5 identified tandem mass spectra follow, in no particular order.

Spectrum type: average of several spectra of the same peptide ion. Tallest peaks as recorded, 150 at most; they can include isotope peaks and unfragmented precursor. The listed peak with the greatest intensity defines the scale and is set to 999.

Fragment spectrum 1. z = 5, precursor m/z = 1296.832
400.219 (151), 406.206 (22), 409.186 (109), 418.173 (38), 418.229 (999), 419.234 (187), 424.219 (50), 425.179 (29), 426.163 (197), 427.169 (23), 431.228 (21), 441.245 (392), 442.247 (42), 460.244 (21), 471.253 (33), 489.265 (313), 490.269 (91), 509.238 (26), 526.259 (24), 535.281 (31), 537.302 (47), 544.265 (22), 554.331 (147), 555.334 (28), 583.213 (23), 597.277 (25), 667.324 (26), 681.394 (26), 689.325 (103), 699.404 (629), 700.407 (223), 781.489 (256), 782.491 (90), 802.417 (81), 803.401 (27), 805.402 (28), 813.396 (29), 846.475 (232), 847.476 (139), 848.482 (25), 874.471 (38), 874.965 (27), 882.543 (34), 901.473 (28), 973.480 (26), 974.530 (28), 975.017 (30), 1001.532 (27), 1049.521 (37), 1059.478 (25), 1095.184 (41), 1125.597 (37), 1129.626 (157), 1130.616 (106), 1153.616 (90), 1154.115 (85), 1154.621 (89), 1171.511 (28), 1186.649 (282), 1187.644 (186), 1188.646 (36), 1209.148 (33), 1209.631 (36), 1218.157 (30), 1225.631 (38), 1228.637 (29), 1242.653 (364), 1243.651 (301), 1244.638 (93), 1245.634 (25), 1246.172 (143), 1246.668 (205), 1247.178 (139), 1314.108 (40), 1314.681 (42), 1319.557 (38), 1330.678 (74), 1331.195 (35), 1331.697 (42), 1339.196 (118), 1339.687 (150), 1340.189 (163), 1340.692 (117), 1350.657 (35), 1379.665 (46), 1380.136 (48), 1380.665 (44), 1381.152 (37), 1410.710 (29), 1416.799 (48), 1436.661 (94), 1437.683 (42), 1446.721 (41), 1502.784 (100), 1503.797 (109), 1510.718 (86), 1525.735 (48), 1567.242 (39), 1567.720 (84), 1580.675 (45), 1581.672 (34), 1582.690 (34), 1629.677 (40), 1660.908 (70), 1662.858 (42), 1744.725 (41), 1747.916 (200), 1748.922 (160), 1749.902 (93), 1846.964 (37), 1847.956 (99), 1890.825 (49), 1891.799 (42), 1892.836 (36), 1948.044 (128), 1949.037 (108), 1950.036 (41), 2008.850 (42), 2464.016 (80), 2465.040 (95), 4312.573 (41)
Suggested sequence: NQVVLKVTNMDPADTATYYC(+57.02)ARDMIFNFYFDVWGQGTTVTVSSASTKGPSVFPLAPSSK 90%
Monoisotopic mass: 6479.1229 Da
Matched intensity: 80%
Labelled peaks:
418.23 y4
699.40 y7
441.25 b4
1242.65 b11
489.27 y5
1243.65 b11 M+1
1186.65 y12
781.49 b7
846.48 y8
700.41 y7 M+1
1246.67 y26^2 M+1
1747.92 y18
426.16 internal YFD
419.23 y4 M+1
1187.64 y12 M+1
1340.19 y27^2 M+2
1748.92 y18 M+1
1129.63 y11
400.22 y4-18
1339.69 y27^2 M+1
554.33 b5
1246.17 y26^2
847.48 y8 M+1
1247.18 y26^2 M+2
1948.04 y20
1339.20 y27^2
1340.69 y27^2 M+3
409.19 internal FNF
1503.80 y15 M+1
1949.04 y20 M+1
1130.62 y11 M+1
1502.78 y15
1749.90 y18 M+2
1244.64 b11 M+2
490.27 y5 M+1
1153.62 y24^2
782.49 b7 M+1
1154.62 y24^2 M+2
1154.12 y24^2 M+1
1330.68 y27-17^2
1660.91 y17
424.22 b4-17
1525.74 b14
537.30 b5-17
1379.67 b24^2
1331.70 y27-17^2 M+2
442.25 b4 M+1
1950.04 y20 M+2
1314.11 b23^2
1225.63 b11-17
874.47 y18^2
1846.96 y19
1188.65 y12 M+2
1209.63 y25-17^2 M+1
1331.20 y27-17^2 M+1
882.54 b8
471.25 y5-18
1209.15 y25-17^2
975.02 y20^2 M+1
425.18 internal NFY
1410.71 b13
805.40 b15-17^2
555.33 b5 M+1
974.53 y20^2
874.97 y18^2 M+1
681.39 y7-18
1245.63 b11 M+3
848.48 y8 M+2
427.17 internal YFD M+1
431.23 internal PSVF

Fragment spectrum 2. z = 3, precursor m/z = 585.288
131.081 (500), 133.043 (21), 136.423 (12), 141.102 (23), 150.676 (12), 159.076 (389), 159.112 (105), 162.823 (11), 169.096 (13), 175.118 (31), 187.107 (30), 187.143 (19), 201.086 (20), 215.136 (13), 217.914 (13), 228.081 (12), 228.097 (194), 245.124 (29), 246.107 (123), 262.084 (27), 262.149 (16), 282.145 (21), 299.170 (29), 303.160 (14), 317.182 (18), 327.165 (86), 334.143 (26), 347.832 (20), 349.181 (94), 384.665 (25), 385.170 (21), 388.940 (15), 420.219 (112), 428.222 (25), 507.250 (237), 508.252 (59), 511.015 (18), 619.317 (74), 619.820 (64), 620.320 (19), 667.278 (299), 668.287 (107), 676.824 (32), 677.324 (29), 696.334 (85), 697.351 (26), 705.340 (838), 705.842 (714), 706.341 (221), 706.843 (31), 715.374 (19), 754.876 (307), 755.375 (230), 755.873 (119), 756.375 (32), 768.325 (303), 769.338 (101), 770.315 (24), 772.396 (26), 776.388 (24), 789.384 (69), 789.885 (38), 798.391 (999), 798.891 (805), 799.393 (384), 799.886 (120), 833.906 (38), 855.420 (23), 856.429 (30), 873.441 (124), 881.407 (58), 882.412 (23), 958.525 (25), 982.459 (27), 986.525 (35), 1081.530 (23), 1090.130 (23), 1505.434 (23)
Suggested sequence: SASVGDRVTITC(+57.02)SASSR 99%
Monoisotopic mass: 1752.8425 Da
Matched intensity: 95%
Labelled peaks:
798.39 y15^2
705.34 y13^2
798.89 y15^2 M+1
705.84 y13^2 M+1
131.08 a2
159.08 b2
799.39 y15^2 M+2
754.88 y14^2
768.33 y7
667.28 y6
507.25 y5
755.38 y14^2 M+1
706.34 y13^2 M+2
228.10 b3-18
873.44 b9
246.11 b3
799.89 y15^2 M+3
755.87 y14^2 M+2
420.22 y4
668.29 y6 M+1
159.11 internal SV-28
769.34 y7 M+1
349.18 y3
327.17 b4-18
696.33 y13-18^2
619.32 y11^2
789.38 y15-18^2
619.82 y11^2 M+1
508.25 y5 M+1
881.41 y8
833.91 y16^2
789.89 y15-18^2 M+1
986.53 b10
756.38 y14^2 M+3
676.82 y12^2
706.84 y13^2 M+3
175.12 y1
187.11 internal SV
677.32 y12^2 M+1
245.12 y2-17
982.46 y9
262.08 internal TC(+57.02)
334.14 y6^2
772.40 b8
384.67 y7^2
958.53 a10
428.22 b9-18^2
882.41 y8 M+1
1081.53 y10
855.42 b9-18
133.04 immonium C(cam)
385.17 y7^2 M+1
187.14 internal TI-28
620.32 y11^2 M+2
262.15 y2
169.10 internal SV-18
215.14 internal TI

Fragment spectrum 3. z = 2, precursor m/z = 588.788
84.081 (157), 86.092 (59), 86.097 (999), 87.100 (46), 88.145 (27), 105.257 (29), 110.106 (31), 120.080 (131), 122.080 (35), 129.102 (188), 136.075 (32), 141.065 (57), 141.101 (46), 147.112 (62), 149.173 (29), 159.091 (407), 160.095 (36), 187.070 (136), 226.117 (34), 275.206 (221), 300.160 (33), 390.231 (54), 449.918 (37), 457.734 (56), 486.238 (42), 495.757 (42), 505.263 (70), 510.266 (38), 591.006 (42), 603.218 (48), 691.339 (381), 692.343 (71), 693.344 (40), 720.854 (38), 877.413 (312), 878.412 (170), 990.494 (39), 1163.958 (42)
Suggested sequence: ADIWWDDKK 99%
Monoisotopic mass: 1175.5611 Da
Matched intensity: 82%
Labelled peaks:
86.10 immonium L/I
159.09 immonium W
691.34 y5
877.41 y6
275.21 y2
129.10 y1-18
878.41 y6 M+1
84.08 immonium K-17
187.07 b2
692.34 y5 M+1
505.26 y4
147.11 y1
390.23 y3
603.22 internal WWDD
87.10 immonium L/I M+1
495.76 y7^2
486.24 b4
693.34 y5 M+2
990.49 y7
160.10 immonium W M+1
300.16 b3

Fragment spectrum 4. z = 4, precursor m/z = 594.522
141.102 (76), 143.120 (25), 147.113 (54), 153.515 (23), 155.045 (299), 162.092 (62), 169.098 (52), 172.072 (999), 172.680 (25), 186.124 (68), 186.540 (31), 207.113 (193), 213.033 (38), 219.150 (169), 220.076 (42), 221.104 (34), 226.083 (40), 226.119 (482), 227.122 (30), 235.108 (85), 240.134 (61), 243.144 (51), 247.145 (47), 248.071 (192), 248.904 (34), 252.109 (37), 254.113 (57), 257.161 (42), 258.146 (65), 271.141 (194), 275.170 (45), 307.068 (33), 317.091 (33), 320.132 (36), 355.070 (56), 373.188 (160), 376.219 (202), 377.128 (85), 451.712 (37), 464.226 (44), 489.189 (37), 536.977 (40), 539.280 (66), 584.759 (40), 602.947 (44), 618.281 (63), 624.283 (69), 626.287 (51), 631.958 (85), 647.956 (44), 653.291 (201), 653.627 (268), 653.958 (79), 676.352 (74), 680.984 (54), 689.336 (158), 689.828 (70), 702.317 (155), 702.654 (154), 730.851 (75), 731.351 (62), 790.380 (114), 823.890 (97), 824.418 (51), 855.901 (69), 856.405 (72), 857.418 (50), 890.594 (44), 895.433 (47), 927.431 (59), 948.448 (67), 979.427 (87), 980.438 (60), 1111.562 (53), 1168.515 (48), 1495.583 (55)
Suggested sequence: GNVFSC(+57.02)SVM(+15.99)HEALHNHYTQK 98%
Monoisotopic mass: 2374.0583 Da
Matched intensity: 70%
Labelled peaks:
172.07 b2
226.12 y5^3
155.05 b2-17
653.63 y16^3 M+1
376.22 y3
653.29 y16^3
271.14 b3
207.11 internal FS-28
248.07 internal SC(+57.02)
219.15 internal VF-28
689.34 y11^2
702.32 y17^3
702.65 y17^3 M+1
790.38 y6
979.43 y16^2
235.11 internal FS
653.96 y16^3 M+2
676.35 y5
856.41 y14^2 M+1
689.83 y11^2 M+1
624.28 y15^3
855.90 y14^2
539.28 y4
258.15 y2-17
927.43 y7
254.11 b3-17
147.11 y1
1111.56 y9
243.14 a3
247.15 internal VF
275.17 y2
464.23 y7^2
220.08 internal SC(+57.02)-28
257.16 y2-18
252.11 internal HN

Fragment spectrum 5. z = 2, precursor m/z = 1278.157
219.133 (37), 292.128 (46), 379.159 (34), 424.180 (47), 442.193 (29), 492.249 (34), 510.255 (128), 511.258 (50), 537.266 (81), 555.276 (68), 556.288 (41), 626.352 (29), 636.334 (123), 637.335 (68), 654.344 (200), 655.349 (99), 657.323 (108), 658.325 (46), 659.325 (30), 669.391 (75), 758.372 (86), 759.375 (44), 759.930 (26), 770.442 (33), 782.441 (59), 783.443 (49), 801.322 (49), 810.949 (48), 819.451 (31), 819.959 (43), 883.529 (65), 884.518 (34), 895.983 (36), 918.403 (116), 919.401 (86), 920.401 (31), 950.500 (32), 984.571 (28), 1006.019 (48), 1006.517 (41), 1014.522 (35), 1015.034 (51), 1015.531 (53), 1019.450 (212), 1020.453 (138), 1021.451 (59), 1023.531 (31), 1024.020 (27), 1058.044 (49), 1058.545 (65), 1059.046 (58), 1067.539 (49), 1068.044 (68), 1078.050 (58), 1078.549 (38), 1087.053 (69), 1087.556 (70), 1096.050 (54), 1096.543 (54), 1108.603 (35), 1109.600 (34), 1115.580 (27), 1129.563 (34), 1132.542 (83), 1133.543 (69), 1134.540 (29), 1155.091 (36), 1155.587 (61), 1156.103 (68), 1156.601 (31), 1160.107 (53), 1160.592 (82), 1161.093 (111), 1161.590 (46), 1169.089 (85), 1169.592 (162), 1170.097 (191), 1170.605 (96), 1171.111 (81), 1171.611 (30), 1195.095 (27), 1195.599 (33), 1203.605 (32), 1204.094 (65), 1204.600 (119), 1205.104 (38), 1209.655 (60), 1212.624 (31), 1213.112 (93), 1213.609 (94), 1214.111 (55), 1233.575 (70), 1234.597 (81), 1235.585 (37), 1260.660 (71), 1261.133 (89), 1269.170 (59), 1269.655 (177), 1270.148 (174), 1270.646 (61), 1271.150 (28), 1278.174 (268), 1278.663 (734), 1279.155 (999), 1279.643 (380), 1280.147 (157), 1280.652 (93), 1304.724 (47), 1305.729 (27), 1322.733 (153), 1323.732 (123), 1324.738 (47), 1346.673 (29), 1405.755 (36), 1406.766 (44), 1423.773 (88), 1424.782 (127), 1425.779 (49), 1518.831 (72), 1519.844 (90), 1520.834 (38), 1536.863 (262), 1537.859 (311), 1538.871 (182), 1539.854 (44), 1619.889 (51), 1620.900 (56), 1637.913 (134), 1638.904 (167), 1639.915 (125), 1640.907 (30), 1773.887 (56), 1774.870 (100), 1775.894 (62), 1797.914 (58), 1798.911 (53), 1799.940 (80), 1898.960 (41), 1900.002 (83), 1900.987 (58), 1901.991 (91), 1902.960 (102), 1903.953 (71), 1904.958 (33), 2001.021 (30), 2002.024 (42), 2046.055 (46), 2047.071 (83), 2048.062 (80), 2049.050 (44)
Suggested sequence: ESGPALVKPTQTLTLTC(+57.02)TFSGFSL 99%
Monoisotopic mass: 2554.2989 Da
Matched intensity: 64%
Labelled peaks:
1537.86 b15 M+1
1536.86 b15
1019.45 y9
654.34 b7
1170.10 b22^2 M+2
1538.87 b15 M+2
1269.66 prec-17^2
1270.15 prec-17^2 M+1
1638.90 b16 M+1
1169.59 b22^2 M+1
1322.73 b13
1020.45 y9 M+1
1637.91 b16
510.26 y5
1424.78 b14 M+1
1639.92 b16 M+2
1323.73 b13 M+1
636.33 b7-18
1204.60 b23-17^2 M+1
918.40 y8
1161.09 b22-17^2 M+1
657.32 y6
1774.87 y16 M+1
655.35 b7 M+1
1170.61 b22^2 M+3
1901.99 y17
1519.84 b15-17
1423.77 b14
919.40 y8 M+1
758.37 y7
1169.09 b22^2
1132.54 y10
2047.07 b19 M+1
1160.59 b22-17^2
537.27 b6-18
1234.60 y11 M+1
2048.06 b19 M+2
1799.94 b17 M+2
1518.83 b15-18
1233.58 y11
1087.56 b21-17^2 M+1
1133.54 y10 M+1
1087.05 b21-17^2
555.28 b6
637.34 b7-18 M+1
1204.09 b23-17^2
1058.55 b20-18^2 M+1
1775.89 y16 M+2
1270.65 prec-17^2 M+2
1209.66 b12
782.44 b8
1021.45 y9 M+2
1269.17 prec-18^2
1059.05 b20-18^2 M+2
1797.91 b17
1620.90 b16-17
1773.89 y16
1160.11 b22-18^2
1798.91 b17 M+1
1015.53 b19-17^2 M+1
1015.03 b19-17^2
1619.89 b16-18
511.26 y5 M+1
1425.78 b14 M+2
1058.04 b20-18^2
783.44 b8 M+1
810.95 b16-17^2
1304.72 b13-18
1324.74 b13 M+2
424.18 b5-18
1161.59 b22-17^2 M+2
658.33 y6 M+1
292.13 internal FSG
2046.06 b19
759.38 y7 M+1
2049.05 b19 M+3
1539.85 b15 M+3
1406.77 b14-17
819.96 b16^2 M+1
2002.02 y18 M+1
1898.96 b18
556.29 b6 M+1
1520.83 b15-17 M+1
1205.10 b23-17^2 M+2
219.13 y2
1235.59 y11 M+2
1405.76 b14-18
1108.60 b11
1014.52 b19-18^2
1109.60 b11 M+1
379.16 internal SGFS
492.25 y5-18
1203.61 b23-18^2
1212.62 b23^2
819.45 b16^2
1023.53 b19^2
920.40 y8 M+2
1640.91 b16 M+3
659.33 y6 M+2
2001.02 y18
1346.67 y12
626.35 a7
442.19 b5
1134.54 y10 M+2
1271.15 prec-17^2 M+3
1305.73 b13-18 M+1
1024.02 b19^2 M+1
759.93 b15-18^2

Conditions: Ions fragmented via HCD.